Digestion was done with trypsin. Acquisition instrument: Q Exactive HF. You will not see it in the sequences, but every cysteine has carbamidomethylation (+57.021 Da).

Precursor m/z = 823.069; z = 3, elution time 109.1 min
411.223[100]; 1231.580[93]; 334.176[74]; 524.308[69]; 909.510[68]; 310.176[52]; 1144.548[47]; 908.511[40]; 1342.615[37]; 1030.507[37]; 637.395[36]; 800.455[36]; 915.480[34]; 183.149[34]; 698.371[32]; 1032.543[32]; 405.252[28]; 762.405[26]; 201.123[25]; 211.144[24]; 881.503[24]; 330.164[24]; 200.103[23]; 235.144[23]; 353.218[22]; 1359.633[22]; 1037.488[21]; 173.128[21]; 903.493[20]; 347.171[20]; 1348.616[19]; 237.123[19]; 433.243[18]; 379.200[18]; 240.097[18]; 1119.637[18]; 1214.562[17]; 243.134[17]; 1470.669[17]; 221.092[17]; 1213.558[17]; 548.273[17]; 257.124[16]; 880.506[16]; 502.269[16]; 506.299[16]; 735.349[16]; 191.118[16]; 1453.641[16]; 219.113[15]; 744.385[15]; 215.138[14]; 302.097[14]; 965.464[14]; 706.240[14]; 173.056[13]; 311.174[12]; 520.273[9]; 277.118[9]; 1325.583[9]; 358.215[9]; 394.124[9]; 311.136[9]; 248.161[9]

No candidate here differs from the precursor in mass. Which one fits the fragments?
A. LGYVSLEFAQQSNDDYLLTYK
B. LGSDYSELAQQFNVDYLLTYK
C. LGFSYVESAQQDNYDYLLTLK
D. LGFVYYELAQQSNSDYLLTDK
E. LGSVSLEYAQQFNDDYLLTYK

Answer: A
b and y ions matched in the spectrum: 14 for A, 7 for B, 1 for C, 0 for D and 8 for E.

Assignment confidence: 0.99
Fragment matches:
ion	m/z
SL-CO internal	173.128
FA-CO internal	191.118
AQ internal	200.103
SL internal	201.123
LT internal	215.138
FA internal	219.113
GY internal	221.092
LE internal	243.134
QQ internal	257.124
EF internal	277.118
y2	310.176
SLE internal	330.164
b3	334.176
FAQ internal	347.171
DDY internal	394.124
a4	405.252
y3	411.223
b4	433.243
b5-H2O	502.269
y4-H2O	506.299
b5	520.273
y4	524.308
y5	637.395
y12-H2O++	735.349
b7-H2O	744.385
b7	762.405
y6	800.455
y7	915.480
y16-H2O++	965.464
y8	1030.507
y9	1144.548
y10-NH3	1214.562
y10	1231.580
y11-NH3	1342.615
y11	1359.633
y12-NH3	1470.669